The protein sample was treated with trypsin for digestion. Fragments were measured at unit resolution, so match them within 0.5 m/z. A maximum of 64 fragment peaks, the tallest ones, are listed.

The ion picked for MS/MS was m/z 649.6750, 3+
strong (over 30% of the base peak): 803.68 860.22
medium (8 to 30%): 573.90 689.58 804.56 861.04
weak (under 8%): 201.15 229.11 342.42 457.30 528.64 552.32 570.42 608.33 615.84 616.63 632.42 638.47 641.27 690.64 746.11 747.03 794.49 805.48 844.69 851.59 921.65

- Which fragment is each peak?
  y10^2+ = 615.84 | y11^2+ = 689.58 | y12^2+ = 746.11 | y13^2+ = 803.68 | y14^2+ = 860.22 | y14^3+ = 573.90 | b2 = 229.11 | b3 = 342.42 | b5 = 570.42 | a2 = 201.15

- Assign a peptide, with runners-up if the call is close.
  DLIDLFQQNLDLDKEK
Confidence: near certain

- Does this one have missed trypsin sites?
  1 altogether: after K14.

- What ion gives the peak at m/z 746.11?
  Ion: y12^2+. m/z: 746.11. Corresponds to the last 12 residues (LFQQNLDLDKEK), charge 2+.

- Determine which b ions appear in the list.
  b2, b3 and b5.